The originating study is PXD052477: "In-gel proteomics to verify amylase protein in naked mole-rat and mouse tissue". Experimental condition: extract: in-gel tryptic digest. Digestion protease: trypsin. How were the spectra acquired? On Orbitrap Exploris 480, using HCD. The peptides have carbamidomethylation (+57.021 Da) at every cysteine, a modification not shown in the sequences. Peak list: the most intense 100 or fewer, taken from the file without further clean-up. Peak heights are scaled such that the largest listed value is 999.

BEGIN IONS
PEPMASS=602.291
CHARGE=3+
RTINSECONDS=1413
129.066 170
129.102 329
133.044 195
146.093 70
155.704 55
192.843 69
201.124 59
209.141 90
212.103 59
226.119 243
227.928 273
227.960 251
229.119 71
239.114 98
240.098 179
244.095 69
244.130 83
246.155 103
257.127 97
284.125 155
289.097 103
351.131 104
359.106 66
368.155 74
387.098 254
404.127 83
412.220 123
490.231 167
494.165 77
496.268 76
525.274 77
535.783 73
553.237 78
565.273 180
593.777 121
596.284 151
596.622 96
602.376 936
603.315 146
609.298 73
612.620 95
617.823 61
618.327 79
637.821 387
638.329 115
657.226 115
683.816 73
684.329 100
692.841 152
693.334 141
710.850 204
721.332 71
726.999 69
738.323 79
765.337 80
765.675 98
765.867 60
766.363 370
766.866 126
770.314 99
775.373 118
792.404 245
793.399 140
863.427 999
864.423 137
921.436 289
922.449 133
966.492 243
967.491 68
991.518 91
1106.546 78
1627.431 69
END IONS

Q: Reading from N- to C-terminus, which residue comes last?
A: F, phenylalanine.

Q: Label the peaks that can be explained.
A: y13-NH3++ 766.36, y7 921.44, y6 792.40, y12++ 710.85, y4 565.27, b2-NH3 240.10, prec-H2O+++ 596.28, y13-NH3++ isotope 766.87, y6-NH3 775.37, b2-H2O 239.11, b2 257.13, prec-H2O+++ isotope 596.62, y10++ isotope 618.33, b7-H2O 738.32, b5-H2O 553.24, y8++ 525.27, b3-NH3 368.16, y10-NH3++ 609.30, y10++ 617.82, y13-H2O++ 765.87

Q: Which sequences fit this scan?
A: QQQGEANKENIRQDF [near certain]
Likely co-fragmented peptide: EDCQPADKPYIDEAR (3+), giving y2 246.16, y4 490.23, y5 603.32, y7 863.43, y9 1106.55